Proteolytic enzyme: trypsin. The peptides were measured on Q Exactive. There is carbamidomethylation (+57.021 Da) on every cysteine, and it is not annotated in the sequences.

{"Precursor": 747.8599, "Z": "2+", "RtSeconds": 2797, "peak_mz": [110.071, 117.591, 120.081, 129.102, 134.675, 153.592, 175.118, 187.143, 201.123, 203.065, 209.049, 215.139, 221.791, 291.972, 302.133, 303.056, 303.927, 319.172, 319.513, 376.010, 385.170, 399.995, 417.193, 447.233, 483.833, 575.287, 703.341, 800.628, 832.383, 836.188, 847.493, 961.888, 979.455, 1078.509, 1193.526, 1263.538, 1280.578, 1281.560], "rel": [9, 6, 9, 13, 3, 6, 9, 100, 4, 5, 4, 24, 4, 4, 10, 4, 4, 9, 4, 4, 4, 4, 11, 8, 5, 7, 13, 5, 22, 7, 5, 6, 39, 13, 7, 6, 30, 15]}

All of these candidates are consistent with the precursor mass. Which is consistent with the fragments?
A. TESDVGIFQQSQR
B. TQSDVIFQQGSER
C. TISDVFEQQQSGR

C, that is, TISDVFEQQQSGR. Match counts for b and y ions: 1 for A, 1 for B and 11 for C.

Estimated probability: 99%
Peak labels: {"F immonium": 120.08, "y1": 175.12, "a2": 187.14, "IS internal": 201.12, "SD internal": 203.07, "b2": 215.14, "SDV internal": 302.13, "y3": 319.17, "b4": 417.19, "y4": 447.23, "y5": 575.29, "y6": 703.34, "y7": 832.38, "y8": 979.46, "y9": 1078.51, "y10": 1193.53, "y11-NH3": 1263.54, "y11": 1280.58}